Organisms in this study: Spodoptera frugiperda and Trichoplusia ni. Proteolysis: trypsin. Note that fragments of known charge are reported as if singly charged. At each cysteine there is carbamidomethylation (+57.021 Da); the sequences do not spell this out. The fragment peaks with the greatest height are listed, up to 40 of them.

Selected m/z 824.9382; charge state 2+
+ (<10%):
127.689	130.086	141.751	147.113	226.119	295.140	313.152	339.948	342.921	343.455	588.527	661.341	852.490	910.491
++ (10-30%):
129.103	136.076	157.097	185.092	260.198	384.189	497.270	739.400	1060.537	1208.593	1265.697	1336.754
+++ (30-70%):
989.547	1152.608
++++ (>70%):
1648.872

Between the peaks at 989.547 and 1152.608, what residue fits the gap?
The residue mass of tyrosine (Y) is 163.063, which matches the gap of 163.061.

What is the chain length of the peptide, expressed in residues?
The peptide is 14 residues long.

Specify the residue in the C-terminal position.
K, that is, lysine.

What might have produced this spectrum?
SPQALYHLSQTYLK
Probability: 0.99

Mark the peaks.
129.103 (y1-H2O), 130.086 (y1-NH3), 136.076 (Imm-Y), 147.113 (y1), 157.097 (a2), 185.092 (b2), 226.119 (int PQ), 260.198 (y2), 295.140 (b3-H2O), 313.152 (b3), 384.189 (b4), 497.270 (b5), 739.400 (y6), 852.490 (y7), 910.491 (b8), 989.547 (y8), 1152.608 (y9), 1208.593 (b11-H2O), 1265.697 (y10), 1648.872 (precursor)

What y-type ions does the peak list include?
y1, y2, y6, y7, y8, y9 and y10.

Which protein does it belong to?
E3 SUMO-protein ligase RanBP2-like (LOC113492734, A0A7E5VD10, Trichoplusia ni), residues 678 to 691.

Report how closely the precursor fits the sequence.
Theoretical m/z 824.9383; mass error -0.1 ppm.

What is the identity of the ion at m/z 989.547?
Ion: y8. m/z: 989.547. Corresponds to the last 8 residues (HLSQTYLK), charge 1+.